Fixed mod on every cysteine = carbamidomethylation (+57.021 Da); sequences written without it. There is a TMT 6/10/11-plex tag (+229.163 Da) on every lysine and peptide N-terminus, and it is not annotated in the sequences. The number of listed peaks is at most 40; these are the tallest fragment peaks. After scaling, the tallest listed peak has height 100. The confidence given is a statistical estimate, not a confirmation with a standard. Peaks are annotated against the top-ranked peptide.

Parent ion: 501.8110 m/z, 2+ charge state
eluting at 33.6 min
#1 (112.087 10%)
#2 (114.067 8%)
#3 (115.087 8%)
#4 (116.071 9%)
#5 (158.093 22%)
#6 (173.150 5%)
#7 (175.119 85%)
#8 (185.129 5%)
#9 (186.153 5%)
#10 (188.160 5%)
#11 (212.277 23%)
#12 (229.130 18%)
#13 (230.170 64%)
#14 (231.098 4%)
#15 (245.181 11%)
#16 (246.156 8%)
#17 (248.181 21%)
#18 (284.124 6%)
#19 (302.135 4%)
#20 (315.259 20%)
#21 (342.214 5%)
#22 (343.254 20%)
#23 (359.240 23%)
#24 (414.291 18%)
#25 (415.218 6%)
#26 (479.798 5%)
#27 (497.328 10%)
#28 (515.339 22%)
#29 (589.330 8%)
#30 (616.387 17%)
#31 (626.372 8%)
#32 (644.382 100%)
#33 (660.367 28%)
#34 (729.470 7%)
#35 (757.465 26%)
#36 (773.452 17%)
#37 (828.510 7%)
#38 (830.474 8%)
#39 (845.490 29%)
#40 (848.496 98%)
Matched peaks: immonium R-NH3 = 112.087; y1-NH3 = 158.093; y1 = 175.119; internal IA = 185.129; y2-NH3 = 229.130; cleaved tag = 230.170; internal TE = 231.098; y2 = 246.156; internal ATE-H2O = 284.124; internal ATE = 302.135; a1 = 315.259; y3-NH3 = 342.214; b1 = 343.254; y3 = 359.240; b2 = 414.291; internal ATEI = 415.218; b3-H2O = 497.328; b3 = 515.339; y5 = 589.330; a4 = 616.387; b4-H2O = 626.372; b4 = 644.382; y6 = 660.367; a5 = 729.470; b5 = 757.465; b6 = 828.510
Peptide call: LATEIAR
P(correct): 0.95
Not ruled out: none in contention
PTMs: only the fixed ones
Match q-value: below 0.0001
Residues whose order the peaks leave open: none

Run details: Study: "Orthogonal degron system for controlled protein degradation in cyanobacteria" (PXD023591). This sample is of Synechococcus elongatus PCC 7942 = FACHB-805 origin. The study installs and optimizes an orthogonal degron system for inducible, controlled protein degradation in the cyanobacterium Synechococcus elongatus PCC 7942. Proteome-wide effects were assessed by TMT-labelled quantitative proteomics comparing uninduced cultures with cultures induced for 2 h and 4 h, three replicates each, all multiplexed in one run. Experimental condition: strain: PCC 7942; method: TMT labelling, nanoLC-MS/MS Q Exactive HF-X, HCD DDA; mixed conditions: uninduced, 2 h induced, 4 h induced degron system (3 replicates each). Peptides were produced with trypsin as the protease.